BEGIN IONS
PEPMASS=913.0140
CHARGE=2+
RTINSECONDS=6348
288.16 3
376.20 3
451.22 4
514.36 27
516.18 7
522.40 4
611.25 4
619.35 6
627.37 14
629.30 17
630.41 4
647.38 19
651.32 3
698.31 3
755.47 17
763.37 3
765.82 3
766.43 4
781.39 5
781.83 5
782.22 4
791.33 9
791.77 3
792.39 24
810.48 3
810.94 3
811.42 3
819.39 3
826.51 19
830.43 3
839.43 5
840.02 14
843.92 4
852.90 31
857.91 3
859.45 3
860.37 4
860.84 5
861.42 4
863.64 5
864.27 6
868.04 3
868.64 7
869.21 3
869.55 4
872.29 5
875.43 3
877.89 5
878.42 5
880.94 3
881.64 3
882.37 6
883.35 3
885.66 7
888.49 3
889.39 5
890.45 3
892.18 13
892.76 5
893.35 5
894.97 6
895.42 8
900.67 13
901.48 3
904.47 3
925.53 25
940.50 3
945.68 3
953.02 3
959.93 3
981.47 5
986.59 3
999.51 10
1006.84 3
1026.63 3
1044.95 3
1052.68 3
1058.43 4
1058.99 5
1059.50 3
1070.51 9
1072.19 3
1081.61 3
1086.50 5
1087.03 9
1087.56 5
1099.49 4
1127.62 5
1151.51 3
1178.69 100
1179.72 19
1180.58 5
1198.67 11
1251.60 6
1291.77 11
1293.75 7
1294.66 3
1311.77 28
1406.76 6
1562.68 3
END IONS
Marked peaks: y2 (288.16), y4 (514.36), y5 (627.37), y7 (755.47), y8 (826.51), y9 (925.53), y11 (1081.61), y12 (1178.69), y13 (1291.77), y14 (1406.76), b6 (647.38), b9 (900.67), b10 (999.51), b11 (1070.51), b12 (1127.62), b13 (1198.67), b14 (1311.77), b5-H2O (516.18), b6-H2O (629.30), b10-H2O (981.47), b11-H2O (1052.68), b14-H2O (1293.75), a6 (619.35), b6-H2O iso1 (630.41), b9 iso1 (901.48), y12 iso1 (1179.72), b14-H2O iso1 (1294.66)
First choice: GTLFDLPGVVAGALPELR
P(correct): 99%
Other possibilities: n/a
Formula: C84H137N21O24
Residues whose order the peaks leave open: G1-F4, G8-V9, P15-E16, L17-R18

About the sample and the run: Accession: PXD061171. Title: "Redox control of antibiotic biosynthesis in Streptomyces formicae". Sample organism: Streptomyces formicae. Recorded for this sample: material: whole-cell biomass; medium: SFM agar; time: 5 days growth. Proteolysis was carried out with trypsin. Fragmentation: CID; instrument: Orbitrap Eclipse. Expect fragment mass errors of up to 0.5 m/z.